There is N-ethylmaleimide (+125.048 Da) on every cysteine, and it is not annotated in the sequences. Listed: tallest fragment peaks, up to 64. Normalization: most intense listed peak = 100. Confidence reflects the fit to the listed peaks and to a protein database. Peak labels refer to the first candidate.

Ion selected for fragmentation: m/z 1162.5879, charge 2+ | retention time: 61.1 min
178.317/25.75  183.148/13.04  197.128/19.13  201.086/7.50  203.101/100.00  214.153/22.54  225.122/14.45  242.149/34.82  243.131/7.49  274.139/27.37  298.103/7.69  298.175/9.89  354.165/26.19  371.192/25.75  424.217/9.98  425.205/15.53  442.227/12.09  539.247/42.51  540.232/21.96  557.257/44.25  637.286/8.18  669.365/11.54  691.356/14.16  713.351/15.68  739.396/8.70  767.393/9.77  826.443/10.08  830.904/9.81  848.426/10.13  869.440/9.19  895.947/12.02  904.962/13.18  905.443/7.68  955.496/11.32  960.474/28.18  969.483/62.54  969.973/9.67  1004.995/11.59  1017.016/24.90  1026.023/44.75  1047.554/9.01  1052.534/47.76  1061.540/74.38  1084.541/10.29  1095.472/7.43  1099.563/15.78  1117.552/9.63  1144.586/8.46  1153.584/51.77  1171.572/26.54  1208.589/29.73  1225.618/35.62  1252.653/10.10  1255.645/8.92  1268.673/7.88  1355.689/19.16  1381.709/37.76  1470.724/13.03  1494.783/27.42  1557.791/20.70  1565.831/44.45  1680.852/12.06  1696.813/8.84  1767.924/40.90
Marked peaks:
201.086 → internal EA
203.101 → y2
214.153 → a2
225.122 → b2-NH3
242.149 → b2
243.131 → internal LE
274.139 → y3
298.175 → internal PIS
354.165 → b3-NH3
371.192 → b3
424.217 → b4-H2O
425.205 → b4-NH3
442.227 → b4
539.247 → b5-H2O
540.232 → b5-NH3
557.257 → b5
637.286 → b6-NH3
669.365 → internal PISSQR
739.396 → a7
767.393 → b7
848.426 → b17^2
895.947 → b18-H2O^2
904.962 → b18^2
960.474 → b19-H2O^2
969.483 → b19^2
1017.016 → b20-H2O^2
1026.023 → b20^2
1052.534 → b21-H2O^2
1061.540 → b21^2
1099.563 → y12
1153.584 → p-H2O^2
1208.589 → b11-NH3
1225.618 → b11
1557.791 → y16
1767.924 → y18
Potential peptides:
#1 QLEADPISSQRPGAGSTIEIAPS (prob. 99%)
Molecular formula: C98H162N28O37
Explained intensity: 70%
Bonds covered: 11 of 22
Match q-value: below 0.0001
Precursor neutral mass: 2323.161 Da
Residues the ladder does not order: Q1-L2, P6-I7, S8-R11, P12-T17, P22-S23

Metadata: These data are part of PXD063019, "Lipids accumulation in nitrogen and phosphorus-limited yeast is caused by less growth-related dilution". The study covers Yarrowia lipolytica and Rhodotorula toruloides. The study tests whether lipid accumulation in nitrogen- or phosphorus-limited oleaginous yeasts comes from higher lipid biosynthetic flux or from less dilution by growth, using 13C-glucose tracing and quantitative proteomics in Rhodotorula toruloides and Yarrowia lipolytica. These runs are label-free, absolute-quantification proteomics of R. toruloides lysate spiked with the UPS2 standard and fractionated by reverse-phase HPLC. Sample conditions: strain: IFO0880; material: cells; method: label-free data-dependent acquisition, Orbitrap Fusion Lumos. The proteins had been digested by trypsin. Acquired with HCD fragmentation.